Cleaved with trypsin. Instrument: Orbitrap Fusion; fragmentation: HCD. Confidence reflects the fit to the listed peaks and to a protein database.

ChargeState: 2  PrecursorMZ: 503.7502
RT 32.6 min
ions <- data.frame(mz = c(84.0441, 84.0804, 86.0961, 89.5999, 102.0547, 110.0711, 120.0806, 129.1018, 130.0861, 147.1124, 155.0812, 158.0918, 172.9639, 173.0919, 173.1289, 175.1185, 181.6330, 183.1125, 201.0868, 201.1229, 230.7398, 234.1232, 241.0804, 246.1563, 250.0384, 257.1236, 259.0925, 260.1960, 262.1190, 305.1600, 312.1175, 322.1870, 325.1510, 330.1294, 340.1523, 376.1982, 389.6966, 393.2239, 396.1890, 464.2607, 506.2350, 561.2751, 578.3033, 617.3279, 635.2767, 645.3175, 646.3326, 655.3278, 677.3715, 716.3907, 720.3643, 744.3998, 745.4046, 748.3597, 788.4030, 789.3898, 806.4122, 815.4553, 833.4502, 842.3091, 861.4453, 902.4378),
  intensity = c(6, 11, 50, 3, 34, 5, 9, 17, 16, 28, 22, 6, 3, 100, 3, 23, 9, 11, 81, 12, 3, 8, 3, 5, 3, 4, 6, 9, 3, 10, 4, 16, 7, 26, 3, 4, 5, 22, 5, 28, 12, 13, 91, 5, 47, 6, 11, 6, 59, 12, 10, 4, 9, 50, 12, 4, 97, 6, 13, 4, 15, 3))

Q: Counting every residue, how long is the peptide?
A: The peptide has 9 residues.

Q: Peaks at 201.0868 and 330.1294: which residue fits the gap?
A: Spacing 129.0426 -> glutamate (E), residue mass 129.0426.

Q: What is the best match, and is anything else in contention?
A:
1. AEEVNAAFR	0.99

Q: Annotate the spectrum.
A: 84.0441 is imm. E-H2O, 102.0547 is imm. E, 120.0806 is imm. F, 158.0918 is y1-NH3, 173.0919 is a2, 175.1185 is y1, 201.0868 is b2, 241.0804 is EE-H2O internal, 257.1236 is NAA internal, 259.0925 is EE internal, 305.1600 is y2-NH3, 312.1175 is b3-H2O, 322.1870 is y2, 330.1294 is b3, 376.1982 is y3-NH3, 393.2239 is y3, 464.2607 is y4, 561.2751 is y5-NH3, 578.3033 is y5, 677.3715 is y6, 788.4030 is y7-H2O, 789.3898 is y7-NH3, 806.4122 is y7

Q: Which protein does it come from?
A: Glyceraldehyde-3-phosphate dehydrogenase GAPA1, chloroplastic (GAPA1, P25856), residues 315 to 323; the same sequence is also encoded elsewhere (other genes: 4).

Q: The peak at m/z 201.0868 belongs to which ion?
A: Peak at m/z 201.0868, assigned b2: the first 2 residues (AE), charge 1+.